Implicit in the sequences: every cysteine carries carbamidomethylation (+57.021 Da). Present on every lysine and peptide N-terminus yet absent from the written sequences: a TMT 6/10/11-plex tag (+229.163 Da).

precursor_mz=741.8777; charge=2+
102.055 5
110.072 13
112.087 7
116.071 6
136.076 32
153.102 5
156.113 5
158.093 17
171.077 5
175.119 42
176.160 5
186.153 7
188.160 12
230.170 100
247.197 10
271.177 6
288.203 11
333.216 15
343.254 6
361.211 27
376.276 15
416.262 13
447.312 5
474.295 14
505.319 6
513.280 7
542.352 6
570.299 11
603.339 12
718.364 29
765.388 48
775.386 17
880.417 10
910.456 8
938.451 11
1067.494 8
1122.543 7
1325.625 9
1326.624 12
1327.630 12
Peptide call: MLEDGYEQLR (near certain)
PTMs: only the fixed ones
Calculated mass: 1481.7387 Da
Intensity explained: 74%
Bonds covered: 9 of 9
Protein's organism: Mus musculus
Neutral mass: 1481.741 Da
Stretches of unproven order: none
Peak identities:
ion	m/z
E immonium	102.055
R-NH3 immonium	112.087
Y immonium	136.076
y1-NH3	158.093
y1	175.119
cleaved tag	230.170
y2-NH3	271.177
y2	288.203
a1	333.216
b1	361.211
y3	416.262
b2	474.295
b3	603.339
b4	718.364
y6	765.388
b5	775.386
y7	880.417
a6	910.456
b6	938.451
b7	1067.494
y9	1122.543

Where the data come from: Sample: Mus musculus. Experimental condition: strain: C57BL/6 background; material: tibialis anterior muscle; health: mixed: healthy and Duchenne muscular dystrophy models; multiplexed genotypes: wild type, mdx, mdx52 (3 mice each); fraction: IEF fraction 24. Digestion protease: trypsin. For these measurements the instrument was Q Exactive and fragmentation was done by HCD.